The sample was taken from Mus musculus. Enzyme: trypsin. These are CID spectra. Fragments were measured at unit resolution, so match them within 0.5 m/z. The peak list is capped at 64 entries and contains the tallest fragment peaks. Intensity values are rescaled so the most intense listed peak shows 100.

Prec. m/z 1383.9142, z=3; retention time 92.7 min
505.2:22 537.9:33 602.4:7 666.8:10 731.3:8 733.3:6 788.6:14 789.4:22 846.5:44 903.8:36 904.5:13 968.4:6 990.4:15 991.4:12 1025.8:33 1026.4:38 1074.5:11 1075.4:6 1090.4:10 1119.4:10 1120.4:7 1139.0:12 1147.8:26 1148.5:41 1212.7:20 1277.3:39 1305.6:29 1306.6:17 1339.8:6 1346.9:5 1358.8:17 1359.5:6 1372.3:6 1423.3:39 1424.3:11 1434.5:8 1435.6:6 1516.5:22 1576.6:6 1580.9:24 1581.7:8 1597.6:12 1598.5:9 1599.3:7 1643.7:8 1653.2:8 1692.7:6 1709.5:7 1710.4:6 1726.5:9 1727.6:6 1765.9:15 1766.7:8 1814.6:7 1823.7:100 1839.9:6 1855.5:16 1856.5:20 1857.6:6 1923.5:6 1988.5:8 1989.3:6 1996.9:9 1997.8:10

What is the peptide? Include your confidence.
[TMT6plex]-GGK[TMT6plex]EEDEEEDDDEDEDEEYEGEEGSLLDC[Carbamidomethyl]GLR
Confidence: almost certain
Also possible: none in contention

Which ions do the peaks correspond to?
m/z 505.2: y4
m/z 537.9: b6 2+
m/z 602.4: b7 2+
m/z 666.8: b8 2+
m/z 731.3: b9 2+
m/z 733.3: y6
m/z 788.6: b10 2+
m/z 846.5: y7 or b11 2+
m/z 903.8: b12 2+
m/z 968.4: b13 2+
m/z 990.4: y9
m/z 991.4: y9 isotope
m/z 1026.4: b14 2+
m/z 1074.5: b6
m/z 1075.4: b6 isotope
m/z 1090.4: b15 2+
m/z 1119.4: y10
m/z 1120.4: y10 isotope
m/z 1139.0: b16-H2O 2+
m/z 1147.8: b16 2+
m/z 1212.7: b17 2+
m/z 1277.3: b18 2+
m/z 1305.6: y12
m/z 1306.6: y12 isotope
m/z 1358.8: b19 2+
m/z 1423.3: b20 2+
m/z 1434.5: y13
m/z 1435.6: y13 isotope
m/z 1516.5: b22 2+
m/z 1576.6: b10
m/z 1580.9: b23 2+
m/z 1597.6: y14
m/z 1598.5: y14 isotope
m/z 1643.7: b25-H2O 2+
m/z 1765.9: b27 2+
m/z 1823.7: b28 2+
m/z 1988.5: b31 2+

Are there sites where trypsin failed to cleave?
Yes: after K3 (1 in all).

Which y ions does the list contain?
y4, y6, y9, y10, y12, y13 and y14.